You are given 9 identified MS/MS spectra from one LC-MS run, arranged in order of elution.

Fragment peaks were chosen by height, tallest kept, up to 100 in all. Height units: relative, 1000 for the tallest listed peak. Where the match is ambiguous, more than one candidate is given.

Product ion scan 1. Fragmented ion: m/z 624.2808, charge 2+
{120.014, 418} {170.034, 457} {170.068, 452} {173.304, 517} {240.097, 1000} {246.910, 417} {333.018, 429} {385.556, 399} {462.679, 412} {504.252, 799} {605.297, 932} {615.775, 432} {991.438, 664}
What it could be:
1) QQEEQTGSGQR 90%
Explained intensity: 52%
Protein match: Isoform 5 of Ubiquitin-associated protein 2-like (UBAP2L, Q14157-5)
Fragment assignments: 504.252 y5+, 605.297 y6+, 991.438 y9+, 240.097 b2-NH3+, 615.775 p-NH3++

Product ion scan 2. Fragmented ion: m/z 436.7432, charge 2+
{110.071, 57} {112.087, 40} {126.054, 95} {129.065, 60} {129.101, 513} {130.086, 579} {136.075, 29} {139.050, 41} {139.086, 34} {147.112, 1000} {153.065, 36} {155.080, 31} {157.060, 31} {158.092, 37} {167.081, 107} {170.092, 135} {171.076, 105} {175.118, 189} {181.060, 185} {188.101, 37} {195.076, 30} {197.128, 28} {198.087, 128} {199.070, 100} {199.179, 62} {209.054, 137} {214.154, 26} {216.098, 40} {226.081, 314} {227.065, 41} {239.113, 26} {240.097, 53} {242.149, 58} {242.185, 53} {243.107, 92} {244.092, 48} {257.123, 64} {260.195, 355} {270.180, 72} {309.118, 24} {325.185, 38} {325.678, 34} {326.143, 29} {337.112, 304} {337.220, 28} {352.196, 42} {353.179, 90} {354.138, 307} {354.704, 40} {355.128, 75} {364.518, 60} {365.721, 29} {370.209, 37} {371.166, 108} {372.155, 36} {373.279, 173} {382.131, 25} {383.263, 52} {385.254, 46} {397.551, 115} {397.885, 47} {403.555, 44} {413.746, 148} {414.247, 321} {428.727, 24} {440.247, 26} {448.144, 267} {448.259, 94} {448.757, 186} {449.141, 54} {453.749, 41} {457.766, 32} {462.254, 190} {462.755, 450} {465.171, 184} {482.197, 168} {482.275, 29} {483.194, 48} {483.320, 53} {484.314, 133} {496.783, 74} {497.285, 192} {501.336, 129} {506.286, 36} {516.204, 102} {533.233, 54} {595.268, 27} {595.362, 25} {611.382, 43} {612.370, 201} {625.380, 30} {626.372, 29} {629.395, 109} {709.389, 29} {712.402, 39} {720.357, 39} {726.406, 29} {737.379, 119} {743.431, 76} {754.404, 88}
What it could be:
1) ENQQLIK 99%
Explained intensity: 42%
Protein match: Transforming acidic coiled-coil-containing protein 3 (TACC3, Q9Y6A5)
Fragment assignments: 147.112 y1+, 260.195 y2+, 373.279 y3+, 501.336 y4+, 629.395 y5+, 743.431 y6+, 244.092 b2+, 129.101 y1-H2O+, 130.086 y1-NH3+, 242.185 y2-H2O+, 484.314 y4-NH3+, 612.370 y5-NH3+, 726.406 y6-NH3+, 226.081 b2-H2O+, 227.065 b2-NH3+, 354.138 b3-H2O+, 355.128 b3-NH3+, 482.197 b4-H2O+, 216.098 a2+, 370.209 internal QQL, 371.166 internal NQQ

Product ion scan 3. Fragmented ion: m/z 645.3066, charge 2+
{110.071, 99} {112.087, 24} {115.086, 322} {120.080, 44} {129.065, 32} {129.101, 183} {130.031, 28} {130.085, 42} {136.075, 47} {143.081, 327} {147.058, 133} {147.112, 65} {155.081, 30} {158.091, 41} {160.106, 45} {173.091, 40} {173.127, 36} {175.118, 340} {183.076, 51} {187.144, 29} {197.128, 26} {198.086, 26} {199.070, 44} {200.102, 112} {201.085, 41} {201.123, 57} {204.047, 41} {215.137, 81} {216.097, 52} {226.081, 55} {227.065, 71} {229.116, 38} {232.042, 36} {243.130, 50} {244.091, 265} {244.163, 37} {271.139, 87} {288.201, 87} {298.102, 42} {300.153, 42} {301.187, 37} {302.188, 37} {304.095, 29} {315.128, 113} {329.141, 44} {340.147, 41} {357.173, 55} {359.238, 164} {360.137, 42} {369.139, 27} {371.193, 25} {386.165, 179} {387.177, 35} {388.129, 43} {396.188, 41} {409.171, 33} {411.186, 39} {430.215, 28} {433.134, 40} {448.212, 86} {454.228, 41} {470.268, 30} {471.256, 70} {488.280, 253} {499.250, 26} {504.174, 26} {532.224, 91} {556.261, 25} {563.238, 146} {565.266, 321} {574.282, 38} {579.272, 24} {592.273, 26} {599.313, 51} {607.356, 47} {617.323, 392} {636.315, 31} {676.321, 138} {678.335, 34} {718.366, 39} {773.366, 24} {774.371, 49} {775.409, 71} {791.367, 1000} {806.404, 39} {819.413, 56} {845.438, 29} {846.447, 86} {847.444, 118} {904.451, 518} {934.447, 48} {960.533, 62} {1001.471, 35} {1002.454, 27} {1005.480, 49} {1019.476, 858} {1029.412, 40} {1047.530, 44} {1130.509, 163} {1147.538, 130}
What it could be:
1) AAQDLC[+71.0371]EEALR 90%
Protein match: Pre-mRNA-processing factor 6 (PRPF6, O94906)
Fragment assignments: 175.118 y1+, 288.201 y2+, 359.238 y3+, 488.280 y4+, 617.323 y5+, 791.367 y6+, 396.188 y6++, 904.451 y7+, 1019.476 y8+, 1147.538 y9+, 143.081 b2+, 271.139 b3+, 386.165 b4+, 499.250 b5+, 158.091 y1-NH3+, 470.268 y4-H2O+, 471.256 y4-NH3+, 599.313 y5-H2O+, 1001.471 y8-H2O+, 1002.454 y8-NH3+, 1130.509 y9-NH3+, 565.266 y9-H2O++, 369.139 b4-NH3+, 115.086 a2+, 173.091 internal EA-CO, 183.076 internal EA-H2O, 200.102 internal AQ, 201.085 internal EA, 201.123 internal DL-CO, 216.097 internal QD-CO, 229.116 internal DL, 244.091 internal QD, 304.095 internal C[+71.0371]E, 315.128 internal AQD, 357.173 internal QDL, 433.134 internal C[+71.0371]EE, 504.174 internal C[+71.0371]EEA, 112.087 immonium R-NH3

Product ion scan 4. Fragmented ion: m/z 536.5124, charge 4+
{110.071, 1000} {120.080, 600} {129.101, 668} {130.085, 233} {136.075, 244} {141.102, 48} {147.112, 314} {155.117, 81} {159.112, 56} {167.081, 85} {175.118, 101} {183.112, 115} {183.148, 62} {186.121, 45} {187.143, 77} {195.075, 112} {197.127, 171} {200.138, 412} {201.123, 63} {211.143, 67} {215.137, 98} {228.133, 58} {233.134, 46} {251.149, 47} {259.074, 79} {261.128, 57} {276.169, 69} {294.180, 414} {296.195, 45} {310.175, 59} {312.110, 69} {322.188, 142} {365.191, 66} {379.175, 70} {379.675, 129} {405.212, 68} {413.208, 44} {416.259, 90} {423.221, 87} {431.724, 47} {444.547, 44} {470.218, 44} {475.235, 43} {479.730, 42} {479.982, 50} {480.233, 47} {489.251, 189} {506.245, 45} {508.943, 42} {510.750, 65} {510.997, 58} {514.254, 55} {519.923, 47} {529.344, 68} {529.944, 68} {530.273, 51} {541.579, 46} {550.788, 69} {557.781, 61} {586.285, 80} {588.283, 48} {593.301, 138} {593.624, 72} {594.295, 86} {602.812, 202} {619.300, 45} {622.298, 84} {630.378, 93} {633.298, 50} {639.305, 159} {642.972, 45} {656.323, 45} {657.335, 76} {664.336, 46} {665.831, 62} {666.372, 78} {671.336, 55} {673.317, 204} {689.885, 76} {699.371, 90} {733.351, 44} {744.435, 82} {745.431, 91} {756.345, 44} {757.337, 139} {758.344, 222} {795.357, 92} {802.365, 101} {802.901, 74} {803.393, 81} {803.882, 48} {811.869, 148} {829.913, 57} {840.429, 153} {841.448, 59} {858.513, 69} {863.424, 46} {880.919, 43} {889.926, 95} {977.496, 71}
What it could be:
1) NLHC[+71.0371]ALRPLDHESYEFK 90%
Protein match: Poly [ADP-ribose] polymerase 2 (PARP2, Q9UGN5)
Fragment assignments: 147.112 y1+, 294.180 y2+, 423.221 y3+, 586.285 y4+, 673.317 y5+, 802.365 y6+, 802.901 y13++, 889.926 y14++, 593.624 y14+++, 639.305 y15+++, 479.730 y15++++, 228.133 b2+, 365.191 b3+, 602.812 b10++, 671.336 b11++, 519.923 b13+++, 129.101 y1-H2O+, 130.085 y1-NH3+, 276.169 y2-H2O+, 405.212 y3-H2O+, 880.919 y14-H2O++, 431.724 b7-NH3++, 594.295 b10-NH3++, 200.138 a2+, 183.148 internal PL-CO, 211.143 internal PL, 251.149 internal LH, 312.110 internal HC[+71.0371], 110.071 immonium H, 120.080 immonium F, 136.075 immonium Y, 479.982 y15++++ 13C, 480.233 y15++++ 13C2

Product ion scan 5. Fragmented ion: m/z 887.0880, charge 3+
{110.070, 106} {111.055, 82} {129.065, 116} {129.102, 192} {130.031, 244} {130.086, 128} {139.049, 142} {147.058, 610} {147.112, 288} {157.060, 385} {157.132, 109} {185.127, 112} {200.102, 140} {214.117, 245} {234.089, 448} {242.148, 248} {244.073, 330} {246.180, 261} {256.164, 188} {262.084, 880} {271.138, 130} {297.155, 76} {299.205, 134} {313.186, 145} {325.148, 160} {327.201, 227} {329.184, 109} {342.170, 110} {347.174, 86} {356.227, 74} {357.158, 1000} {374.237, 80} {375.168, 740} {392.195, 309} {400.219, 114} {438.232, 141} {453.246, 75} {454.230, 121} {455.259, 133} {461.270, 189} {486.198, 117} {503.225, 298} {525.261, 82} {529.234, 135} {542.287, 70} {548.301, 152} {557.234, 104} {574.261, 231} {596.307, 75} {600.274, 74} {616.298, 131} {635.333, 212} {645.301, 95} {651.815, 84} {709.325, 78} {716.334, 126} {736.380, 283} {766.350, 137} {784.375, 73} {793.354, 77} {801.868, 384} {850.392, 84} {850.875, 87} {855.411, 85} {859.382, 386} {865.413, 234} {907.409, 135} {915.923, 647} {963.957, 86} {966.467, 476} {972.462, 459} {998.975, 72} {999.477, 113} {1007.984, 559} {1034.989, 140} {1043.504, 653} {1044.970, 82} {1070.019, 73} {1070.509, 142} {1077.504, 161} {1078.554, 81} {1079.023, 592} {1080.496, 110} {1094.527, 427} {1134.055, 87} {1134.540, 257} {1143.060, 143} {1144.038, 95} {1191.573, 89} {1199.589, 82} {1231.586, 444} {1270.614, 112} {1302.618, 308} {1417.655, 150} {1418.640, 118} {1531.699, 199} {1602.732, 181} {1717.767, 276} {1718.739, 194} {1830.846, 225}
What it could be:
1) C[+71.0371]SLQAAAILDANDAHQTETSSSQVK 90%
Protein match: Signal recognition particle subunit SRP68 (SRP68, Q9UHB9)
Fragment assignments: 147.112 y1+, 246.180 y2+, 374.237 y3+, 461.270 y4+, 548.301 y5+, 635.333 y6+, 736.380 y7+, 865.413 y8+, 966.467 y9+, 1094.527 y10+, 1231.586 y11+, 616.298 y11++, 1302.618 y12+, 651.815 y12++, 1417.655 y13+, 709.325 y13++, 1531.699 y14+, 766.350 y14++, 1602.732 y15+, 801.868 y15++, 1717.767 y16+, 859.382 y16++, 1830.846 y17+, 915.923 y17++, 972.462 y18++, 1007.984 y19++, 1043.504 y20++, 1079.023 y21++, 1143.060 y22++, 1199.589 y23++, 262.084 b2+, 375.168 b3+, 503.225 b4+, 574.261 b5+, 645.301 b6+, 716.334 b7+, 129.102 y1-H2O+, 130.086 y1-NH3+, 356.227 y3-H2O+, 1077.504 y10-NH3+, 793.354 y15-NH3++, 850.875 y16-NH3++, 907.409 y17-NH3++, 963.957 y18-NH3++, 998.975 y19-H2O++, 999.477 y19-NH3++, 1034.989 y20-NH3++, 1070.019 y21-H2O++, 1070.509 y21-NH3++, 1134.055 y22-H2O++, 1134.540 y22-NH3++, 244.073 b2-H2O+, 357.158 b3-H2O+, 486.198 b4-NH3+, 557.234 b5-NH3+, 147.058 a1+, 234.089 a2+, 347.174 a3+, 157.132 internal AI-CO, 185.127 internal AI, 200.102 internal QA, 214.117 internal AAA, 242.148 internal LQ, 256.164 internal AAI, 271.138 internal QAA, 313.186 internal LQA, 327.201 internal AAAI, 400.219 internal SLQA, 110.070 immonium H

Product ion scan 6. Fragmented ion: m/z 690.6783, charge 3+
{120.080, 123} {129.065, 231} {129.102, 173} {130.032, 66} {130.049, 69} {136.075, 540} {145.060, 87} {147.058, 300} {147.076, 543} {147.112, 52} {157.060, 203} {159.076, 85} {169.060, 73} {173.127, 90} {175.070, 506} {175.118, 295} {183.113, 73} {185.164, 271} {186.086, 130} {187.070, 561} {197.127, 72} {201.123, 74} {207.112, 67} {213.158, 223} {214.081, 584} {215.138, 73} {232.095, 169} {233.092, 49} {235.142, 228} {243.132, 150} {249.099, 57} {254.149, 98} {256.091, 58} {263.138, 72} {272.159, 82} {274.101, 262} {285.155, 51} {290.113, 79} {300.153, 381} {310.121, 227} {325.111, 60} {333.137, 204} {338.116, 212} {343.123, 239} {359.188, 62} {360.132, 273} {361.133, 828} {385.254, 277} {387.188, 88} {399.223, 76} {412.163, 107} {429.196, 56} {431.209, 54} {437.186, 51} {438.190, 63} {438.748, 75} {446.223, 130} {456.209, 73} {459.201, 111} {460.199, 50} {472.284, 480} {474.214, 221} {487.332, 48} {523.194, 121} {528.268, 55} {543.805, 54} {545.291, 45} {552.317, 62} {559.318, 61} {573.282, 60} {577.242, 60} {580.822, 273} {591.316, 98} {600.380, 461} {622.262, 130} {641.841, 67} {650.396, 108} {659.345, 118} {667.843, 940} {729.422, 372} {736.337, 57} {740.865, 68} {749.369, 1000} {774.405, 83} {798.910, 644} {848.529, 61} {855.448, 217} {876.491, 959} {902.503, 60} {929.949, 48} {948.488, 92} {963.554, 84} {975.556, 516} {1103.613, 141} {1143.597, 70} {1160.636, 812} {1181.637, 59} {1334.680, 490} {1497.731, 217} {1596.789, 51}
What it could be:
1) SSGEIVYC[+71.0371]GQVFEKSPLR 90%
Protein match: Large ribosomal subunit protein eL20 (RPL18A, Q02543)
Fragment assignments: 175.118 y1+, 385.254 y3+, 472.284 y4+, 600.380 y5+, 729.422 y6+, 876.491 y7+, 438.748 y7++, 975.556 y8+, 1103.613 y9+, 552.317 y9++, 1160.636 y10+, 580.822 y10++, 1334.680 y11+, 667.843 y11++, 1497.731 y12+, 749.369 y12++, 798.910 y13++, 855.448 y14++, 948.488 y16++, 175.070 b2+, 232.095 b3+, 361.133 b4+, 474.214 b5+, 573.282 b6+, 740.865 y12-NH3++, 157.060 b2-H2O+, 214.081 b3-H2O+, 343.123 b4-H2O+, 456.209 b5-H2O+, 147.076 a2+, 333.137 a4+, 446.223 a5+, 545.291 a6+, 145.060 internal SG, 159.076 internal GE-CO, 169.060 internal GE-H2O, 185.164 internal IV-CO, 186.086 internal GQ, 187.070 internal GE, 213.158 internal IV, 215.138 internal EI-CO, 235.142 internal VY-CO, 243.132 internal EI, 256.091 internal SGE-H2O, 263.138 internal VY, 274.101 internal SGE, 285.155 internal GQV, 300.153 internal GEI, 310.121 internal YC[+71.0371]-CO, 338.116 internal YC[+71.0371], 360.132 internal C[+71.0371]GQ, 387.188 internal SGEI, 399.223 internal GEIV, 437.186 internal VYC[+71.0371], 459.201 internal C[+71.0371]GQV, 523.194 internal YC[+71.0371]GQ, 120.080 immonium F, 136.075 immonium Y

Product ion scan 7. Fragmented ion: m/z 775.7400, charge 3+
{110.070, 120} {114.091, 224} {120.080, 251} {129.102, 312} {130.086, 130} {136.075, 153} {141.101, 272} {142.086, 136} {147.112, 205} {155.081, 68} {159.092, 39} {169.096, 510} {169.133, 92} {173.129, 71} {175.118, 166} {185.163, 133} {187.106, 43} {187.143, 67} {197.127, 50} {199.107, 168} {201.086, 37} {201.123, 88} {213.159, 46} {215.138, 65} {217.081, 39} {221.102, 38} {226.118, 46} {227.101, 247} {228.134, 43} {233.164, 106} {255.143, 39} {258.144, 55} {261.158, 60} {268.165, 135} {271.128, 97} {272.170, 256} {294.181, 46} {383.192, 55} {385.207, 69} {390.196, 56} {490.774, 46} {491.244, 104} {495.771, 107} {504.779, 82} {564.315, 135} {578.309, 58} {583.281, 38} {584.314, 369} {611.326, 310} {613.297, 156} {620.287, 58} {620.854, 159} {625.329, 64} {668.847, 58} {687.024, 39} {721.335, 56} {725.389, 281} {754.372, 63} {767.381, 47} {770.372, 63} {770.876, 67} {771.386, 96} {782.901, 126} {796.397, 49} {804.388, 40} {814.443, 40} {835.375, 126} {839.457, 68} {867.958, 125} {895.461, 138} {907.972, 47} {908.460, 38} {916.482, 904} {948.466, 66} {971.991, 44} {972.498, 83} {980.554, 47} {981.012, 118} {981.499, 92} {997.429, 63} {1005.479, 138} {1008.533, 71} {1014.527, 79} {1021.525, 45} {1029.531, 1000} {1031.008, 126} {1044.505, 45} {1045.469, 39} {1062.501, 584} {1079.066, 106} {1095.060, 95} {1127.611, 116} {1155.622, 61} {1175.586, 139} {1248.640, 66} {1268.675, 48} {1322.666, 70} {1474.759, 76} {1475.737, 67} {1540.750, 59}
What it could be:
1) APVPEPGLDLSLSPRPDSPQPR 99%
Explained intensity: 41%
Protein match: Protein phosphatase 1 regulatory subunit 35 (PPP1R35, Q8TAP8)
Fragment assignments: 175.118 y1+, 272.170 y2+, 584.314 y5+, 796.397 y7+, 625.329 y11++, 668.847 y12++, 725.389 y13++, 782.901 y14++, 839.457 y15++, 867.958 y16++, 916.482 y17++, 981.012 y18++, 1029.531 y19++, 1079.066 y20++, 1127.611 y21++, 169.096 b2+, 268.165 b3+, 255.143 y2-NH3+, 907.972 y17-NH3++, 971.991 y18-H2O++, 972.498 y18-NH3++, 141.101 a2+, 294.181 internal PVP, 383.192 internal PGLD, 385.207 internal SLSP

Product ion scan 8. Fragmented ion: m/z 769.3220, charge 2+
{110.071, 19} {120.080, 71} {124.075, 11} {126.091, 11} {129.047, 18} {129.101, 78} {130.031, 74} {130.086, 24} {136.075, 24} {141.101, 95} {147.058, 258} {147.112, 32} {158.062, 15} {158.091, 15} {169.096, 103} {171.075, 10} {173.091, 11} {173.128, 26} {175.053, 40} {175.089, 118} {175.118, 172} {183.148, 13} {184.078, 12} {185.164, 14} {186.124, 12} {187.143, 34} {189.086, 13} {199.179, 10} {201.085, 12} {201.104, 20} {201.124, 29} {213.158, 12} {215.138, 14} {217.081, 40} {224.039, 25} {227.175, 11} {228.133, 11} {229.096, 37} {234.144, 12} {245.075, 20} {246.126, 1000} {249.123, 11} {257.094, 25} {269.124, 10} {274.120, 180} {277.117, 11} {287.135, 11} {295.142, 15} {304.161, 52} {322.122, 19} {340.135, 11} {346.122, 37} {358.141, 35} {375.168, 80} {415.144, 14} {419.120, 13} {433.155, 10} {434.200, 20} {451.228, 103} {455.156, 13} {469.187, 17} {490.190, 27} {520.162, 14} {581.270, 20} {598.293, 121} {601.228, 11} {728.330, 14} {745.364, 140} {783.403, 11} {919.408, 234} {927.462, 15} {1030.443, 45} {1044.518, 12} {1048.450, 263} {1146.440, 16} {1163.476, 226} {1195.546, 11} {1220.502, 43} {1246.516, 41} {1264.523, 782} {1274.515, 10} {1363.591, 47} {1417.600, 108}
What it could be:
1) C[+71.0371]VTDEC[+71.0371]FFFER 90%
Protein match: Fibroblast growth factor 2 (FGF2, P09038)
Fragment assignments: 175.118 y1+, 304.161 y2+, 451.228 y3+, 598.293 y4+, 745.364 y5+, 919.408 y6+, 1048.450 y7+, 1163.476 y8+, 1264.523 y9+, 1363.591 y10+, 274.120 b2+, 375.168 b3+, 490.190 b4+, 158.091 y1-NH3+, 287.135 y2-NH3+, 434.200 y3-NH3+, 581.270 y4-NH3+, 728.330 y5-NH3+, 1030.443 y7-H2O+, 1146.440 y8-NH3+, 1246.516 y9-H2O+, 601.228 b5-H2O+, 147.058 a1+, 246.126 a2+, 173.128 internal VT-CO, 189.086 internal TD-CO, 201.124 internal VT, 217.081 internal TD, 245.075 internal DE, 249.123 internal FE-CO, 277.117 internal FE, 295.142 internal FF, 322.122 internal C[+71.0371]F, 346.122 internal TDE, 419.120 internal DEC[+71.0371], 469.187 internal C[+71.0371]FF, 120.080 immonium F

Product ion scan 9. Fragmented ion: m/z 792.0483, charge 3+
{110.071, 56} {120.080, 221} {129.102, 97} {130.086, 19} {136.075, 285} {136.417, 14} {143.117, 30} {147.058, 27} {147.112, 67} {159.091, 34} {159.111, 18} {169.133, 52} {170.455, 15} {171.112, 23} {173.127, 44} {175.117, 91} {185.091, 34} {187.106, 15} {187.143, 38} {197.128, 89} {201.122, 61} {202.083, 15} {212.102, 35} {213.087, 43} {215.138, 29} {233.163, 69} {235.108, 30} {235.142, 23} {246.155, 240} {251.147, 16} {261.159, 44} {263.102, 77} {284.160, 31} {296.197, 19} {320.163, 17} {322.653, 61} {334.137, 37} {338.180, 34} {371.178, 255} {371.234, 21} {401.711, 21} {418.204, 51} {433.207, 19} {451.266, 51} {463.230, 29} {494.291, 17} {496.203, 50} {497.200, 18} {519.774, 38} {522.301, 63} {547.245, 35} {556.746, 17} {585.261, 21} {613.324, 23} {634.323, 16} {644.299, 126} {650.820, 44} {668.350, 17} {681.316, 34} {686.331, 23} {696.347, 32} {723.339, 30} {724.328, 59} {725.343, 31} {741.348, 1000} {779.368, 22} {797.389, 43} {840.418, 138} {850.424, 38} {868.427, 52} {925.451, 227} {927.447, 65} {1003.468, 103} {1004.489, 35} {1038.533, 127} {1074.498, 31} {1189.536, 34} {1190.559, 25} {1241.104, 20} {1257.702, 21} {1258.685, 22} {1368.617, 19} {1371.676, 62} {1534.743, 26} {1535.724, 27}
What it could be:
1) SIHLAC[+71.0371]TAGIFDAYVPPEGDAR 90%
Protein match: Large ribosomal subunit protein mL45 (MRPL45, Q9BRJ2)
Fragment assignments: 175.117 y1+, 246.155 y2+, 418.204 y4+, 547.245 y5+, 644.299 y6+, 322.653 y6++, 741.348 y7+, 371.178 y7++, 840.418 y8+, 1003.468 y9+, 1074.498 y10+, 1189.536 y11+, 725.343 y13++, 201.122 b2+, 338.180 b3+, 451.266 b4+, 522.301 b5+, 696.347 b6+, 797.389 b7+, 868.427 b8+, 925.451 b9+, 463.230 b9++, 1038.533 b10+, 519.774 b10++, 650.820 b12++, 1371.676 b13+, 686.331 b13++, 1534.743 b14+, 723.339 y7-H2O+, 724.328 y7-NH3+, 779.368 b7-H2O+, 850.424 b8-H2O+, 173.127 a2+, 668.350 a6+, 143.117 internal GI-CO, 169.133 internal VP-CO, 171.112 internal GI, 197.128 internal VP, 233.163 internal IF-CO, 235.108 internal AY, 251.147 internal IH, 261.159 internal IF, 263.102 internal FD, 334.137 internal FDA, 433.207 internal GIFD, 496.203 internal PPEGD, 497.200 internal FDAY, 110.071 immonium H, 120.080 immonium F, 136.075 immonium Y

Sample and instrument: The sample material stems from Homo sapiens. RIPA lysis, anti-FLAG M2 bead immunoprecipitation, FASP trypsin digestion; nanoLC (C18, 60 min gradient) on Orbitrap Exploris 480 with FAIMS (-40/-60 V), DDA HCD, label-free. Conditions of this sample: strain: A549; material: cell lysate immunoprecipitate; extract: anti-FLAG immunoprecipitation. Digestion of the proteins employed trypsin. Acquisition: HCD on Orbitrap Exploris 480.